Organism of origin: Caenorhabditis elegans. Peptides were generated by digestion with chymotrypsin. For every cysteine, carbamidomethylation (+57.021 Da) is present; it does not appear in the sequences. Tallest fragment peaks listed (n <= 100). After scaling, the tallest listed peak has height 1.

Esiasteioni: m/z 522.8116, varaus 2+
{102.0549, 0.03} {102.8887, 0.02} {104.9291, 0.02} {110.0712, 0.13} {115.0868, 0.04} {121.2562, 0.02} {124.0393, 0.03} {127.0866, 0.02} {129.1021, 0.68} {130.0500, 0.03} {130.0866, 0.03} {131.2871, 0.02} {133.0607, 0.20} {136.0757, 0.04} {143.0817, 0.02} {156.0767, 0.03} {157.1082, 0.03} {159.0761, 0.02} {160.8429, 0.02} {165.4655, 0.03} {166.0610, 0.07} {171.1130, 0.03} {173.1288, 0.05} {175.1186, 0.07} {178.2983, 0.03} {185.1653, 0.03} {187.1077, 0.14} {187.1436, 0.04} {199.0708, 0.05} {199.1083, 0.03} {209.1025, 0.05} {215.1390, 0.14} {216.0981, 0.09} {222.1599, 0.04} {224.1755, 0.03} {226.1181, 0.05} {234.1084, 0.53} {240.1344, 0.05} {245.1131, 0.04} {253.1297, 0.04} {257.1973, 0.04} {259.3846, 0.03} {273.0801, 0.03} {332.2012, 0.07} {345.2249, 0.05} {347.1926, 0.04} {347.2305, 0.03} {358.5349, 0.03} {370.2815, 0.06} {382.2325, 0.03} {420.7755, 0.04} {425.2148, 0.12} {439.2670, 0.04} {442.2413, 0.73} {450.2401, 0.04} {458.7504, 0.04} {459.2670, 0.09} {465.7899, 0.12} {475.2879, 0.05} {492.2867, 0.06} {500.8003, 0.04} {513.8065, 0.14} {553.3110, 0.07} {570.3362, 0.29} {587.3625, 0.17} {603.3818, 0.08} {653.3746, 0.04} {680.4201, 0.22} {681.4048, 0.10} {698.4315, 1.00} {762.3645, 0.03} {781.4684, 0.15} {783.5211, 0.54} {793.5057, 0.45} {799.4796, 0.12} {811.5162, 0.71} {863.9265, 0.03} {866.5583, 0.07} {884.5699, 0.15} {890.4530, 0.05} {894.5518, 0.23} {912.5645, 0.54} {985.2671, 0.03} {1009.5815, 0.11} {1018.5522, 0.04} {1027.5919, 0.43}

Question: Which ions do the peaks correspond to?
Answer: y1 133.0607 | y2 234.1084 | y3 347.1926 | y4 475.2879 | y5 603.3818 | b4 442.2413 | b5 570.3362 | b6 698.4315 | b7 811.5162 | b8 912.5645 | y2-H2O 216.0981 | b4-NH3 425.2148 | b5-NH3 553.3110 | b6-H2O 680.4201 | b6-NH3 681.4048 | b7-H2O 793.5057 | b8-H2O 894.5518 | a7 783.5211 | a8 884.5699 | p-H2O²⁺ 513.8065 | int IG 171.1130 | int IT-CO 187.1436 | int IT 215.1390 | int KK 257.1973 | int KKI 370.2815

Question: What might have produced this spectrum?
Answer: RIGDKKITN
Assignment confidence: firm